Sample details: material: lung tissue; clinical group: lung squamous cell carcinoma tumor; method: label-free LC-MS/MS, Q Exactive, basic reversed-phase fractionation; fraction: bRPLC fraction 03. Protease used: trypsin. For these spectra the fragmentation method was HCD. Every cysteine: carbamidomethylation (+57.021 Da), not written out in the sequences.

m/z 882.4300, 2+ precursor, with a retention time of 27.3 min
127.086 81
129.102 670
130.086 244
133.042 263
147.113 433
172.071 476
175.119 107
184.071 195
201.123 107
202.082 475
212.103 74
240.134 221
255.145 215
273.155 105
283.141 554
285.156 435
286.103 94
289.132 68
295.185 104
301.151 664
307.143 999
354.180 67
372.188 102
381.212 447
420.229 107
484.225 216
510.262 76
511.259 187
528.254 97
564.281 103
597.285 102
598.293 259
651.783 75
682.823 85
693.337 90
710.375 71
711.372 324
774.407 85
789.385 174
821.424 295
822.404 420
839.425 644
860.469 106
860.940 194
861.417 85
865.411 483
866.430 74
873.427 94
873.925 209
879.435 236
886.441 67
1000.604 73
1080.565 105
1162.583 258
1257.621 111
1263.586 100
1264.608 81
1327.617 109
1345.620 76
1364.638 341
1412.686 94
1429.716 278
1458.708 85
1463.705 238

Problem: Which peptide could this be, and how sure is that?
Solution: [Carbamyl]-GTVVTNDRWGAGSICK
Confidence in the match: 99%

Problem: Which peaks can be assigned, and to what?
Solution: y2 at 307.143 | y1-H2O at 129.102 | b3 at 301.151 | b3-H2O at 283.141 | b2 at 202.082 | y1 at 147.113 | y12 at 1364.638 | Imm-C(cam) at 133.042 | y1-NH3 at 130.086 | y13 at 1463.705 | b2-H2O at 184.071 | y3 at 420.229 | a3 at 273.155 | y5 at 564.281 | y11 at 1263.586 | b9-NH3(2+) at 528.254 | prec-H2O(2+) at 873.427 | y12(2+) at 682.823 | y2-H2O at 289.132 | b8 at 886.441

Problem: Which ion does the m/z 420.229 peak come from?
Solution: m/z 420.229 corresponds to y3, i.e. the last 3 residues (ICK), charge 1+.

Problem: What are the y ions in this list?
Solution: y1, y2, y3, y5, y11, y12 and y13.

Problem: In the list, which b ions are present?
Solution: b2, b3 and b8.

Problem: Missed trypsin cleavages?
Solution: 1 found, after R8.